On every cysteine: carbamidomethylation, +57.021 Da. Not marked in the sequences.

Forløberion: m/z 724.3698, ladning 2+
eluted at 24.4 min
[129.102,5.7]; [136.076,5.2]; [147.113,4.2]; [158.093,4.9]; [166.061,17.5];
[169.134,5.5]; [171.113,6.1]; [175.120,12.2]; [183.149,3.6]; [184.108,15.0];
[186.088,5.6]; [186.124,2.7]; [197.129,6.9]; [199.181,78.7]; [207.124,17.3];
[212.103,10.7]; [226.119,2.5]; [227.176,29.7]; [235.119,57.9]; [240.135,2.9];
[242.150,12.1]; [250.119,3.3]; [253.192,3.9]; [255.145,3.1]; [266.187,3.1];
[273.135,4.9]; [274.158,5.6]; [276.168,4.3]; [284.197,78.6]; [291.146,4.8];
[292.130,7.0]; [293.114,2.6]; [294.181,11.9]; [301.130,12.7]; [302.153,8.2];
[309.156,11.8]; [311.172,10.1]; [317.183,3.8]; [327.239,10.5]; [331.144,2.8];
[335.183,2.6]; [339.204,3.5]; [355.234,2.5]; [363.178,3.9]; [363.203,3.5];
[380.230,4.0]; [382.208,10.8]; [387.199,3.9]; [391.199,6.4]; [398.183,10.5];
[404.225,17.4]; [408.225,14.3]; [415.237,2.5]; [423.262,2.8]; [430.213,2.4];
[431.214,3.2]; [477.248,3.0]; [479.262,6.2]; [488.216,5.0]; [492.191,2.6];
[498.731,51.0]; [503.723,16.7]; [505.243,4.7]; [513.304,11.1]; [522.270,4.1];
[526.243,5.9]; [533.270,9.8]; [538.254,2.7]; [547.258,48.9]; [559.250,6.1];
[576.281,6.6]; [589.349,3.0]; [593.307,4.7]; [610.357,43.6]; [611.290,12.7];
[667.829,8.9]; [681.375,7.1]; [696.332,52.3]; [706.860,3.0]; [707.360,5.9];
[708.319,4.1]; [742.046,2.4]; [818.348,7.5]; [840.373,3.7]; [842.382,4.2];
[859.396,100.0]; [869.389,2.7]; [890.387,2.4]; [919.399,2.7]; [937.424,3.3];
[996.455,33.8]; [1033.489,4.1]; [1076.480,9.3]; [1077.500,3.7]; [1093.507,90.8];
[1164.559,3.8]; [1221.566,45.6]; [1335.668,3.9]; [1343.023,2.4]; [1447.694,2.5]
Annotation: 175.120 -> y1, 276.168 -> y2, 404.225 -> y3, 533.270 -> y4, 696.332 -> y5, 859.396 -> y6, 996.455 -> y7, 498.731 -> y7^2, 1093.507 -> y8, 547.258 -> y8^2, 1221.566 -> y10, 611.290 -> y10^2, 667.829 -> y11^2, 227.176 -> b2, 284.197 -> b3, 355.234 -> b4, 589.349 -> b6, 158.093 -> y1-17, 387.199 -> y3-17, 1076.480 -> y8-17, 538.254 -> y8-18^2, 266.187 -> b3-18, 199.181 -> a2, 327.239 -> a4, 171.113 -> IG internal, 207.124 -> PH-28 internal, 226.119 -> GAP internal, 235.119 -> PH internal, 242.150 -> IGA internal, 273.135 -> HY-28 internal, 293.114 -> YE internal, 301.130 -> HY internal, 339.204 -> IGAP internal, 363.178 -> GAPH internal, 398.183 -> PHY internal, 818.348 -> PHYYEQ internal, 136.076 -> Y immonium
Best hit: LIGAPHYYEQTR (confident, 99%)
Elemental formula: C66H98N18O19
Calculated mass: 1446.7256 Da
Precursor error: -0.4 ppm
Bond coverage: 11 of 11
Measured neutral mass: 1446.725 Da

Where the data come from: Source species: Homo sapiens. Experimental condition: clinical group: histologically normal; time: adult; material: monocytes; extract: basic reversed-phase peptide fractionation; method: basic reversed-phase fractionation, LTQ Orbitrap Elite; fraction: 26. The data were collected using HCD fragmentation.